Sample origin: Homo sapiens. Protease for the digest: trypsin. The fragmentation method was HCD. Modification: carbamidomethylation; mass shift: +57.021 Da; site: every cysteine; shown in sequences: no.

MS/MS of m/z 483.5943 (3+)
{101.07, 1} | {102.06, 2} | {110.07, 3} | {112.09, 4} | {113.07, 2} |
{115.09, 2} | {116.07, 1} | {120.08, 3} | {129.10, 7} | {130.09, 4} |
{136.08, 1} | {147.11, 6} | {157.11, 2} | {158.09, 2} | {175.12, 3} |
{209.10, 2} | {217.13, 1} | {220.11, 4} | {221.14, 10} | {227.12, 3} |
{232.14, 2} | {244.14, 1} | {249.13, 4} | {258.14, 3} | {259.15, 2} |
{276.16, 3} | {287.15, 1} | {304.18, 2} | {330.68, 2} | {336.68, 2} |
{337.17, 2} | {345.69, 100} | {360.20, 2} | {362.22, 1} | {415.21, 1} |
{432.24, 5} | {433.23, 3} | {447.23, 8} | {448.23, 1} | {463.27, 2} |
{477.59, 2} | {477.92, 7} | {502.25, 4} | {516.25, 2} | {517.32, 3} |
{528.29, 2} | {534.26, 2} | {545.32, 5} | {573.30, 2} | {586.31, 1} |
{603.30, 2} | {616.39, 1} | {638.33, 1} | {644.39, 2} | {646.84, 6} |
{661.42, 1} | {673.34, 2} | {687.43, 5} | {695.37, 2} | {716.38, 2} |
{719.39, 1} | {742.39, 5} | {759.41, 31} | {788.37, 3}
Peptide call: RFQLVDSRSQGR
Confidence: confident
Elemental formula: C60H101N23O19 | Calculated mass: 1447.7644 Da | Precursor mass error: -2.3 ppm | Backbone bonds with an ion: 10 of 11 | Organism: Homo sapiens | Order taken from the database: S7-R8
Labelled peaks: Imm-Q at 101.07 | Imm-R-NH3 at 112.09 | Imm-F at 120.08 | y1-H2O at 157.11 | y1-NH3 at 158.09 | y1 at 175.12 | y2 at 232.14 | internal SR at 244.14 | b2-NH3 at 287.15 | b2 at 304.18 | y6-H2O^2 at 336.68 | y6-NH3^2 at 337.17 | y6^2 at 345.69 | y3 at 360.20 | b3-NH3 at 415.21 | b3 at 432.24 | y4 at 447.23 | precursor-H2O^3 at 477.59 | precursor-NH3^3 at 477.92 | a4 at 517.32 | b4-NH3 at 528.29 | b4 at 545.32 | y10^2 at 573.30 | y5-NH3 at 586.31 | a5 at 616.39 | y11-NH3^2 at 638.33 | b5 at 644.39 | y11^2 at 646.84 | y6-NH3 at 673.34 | b6-NH3 at 742.39 | b6 at 759.41 | y7-NH3 at 788.37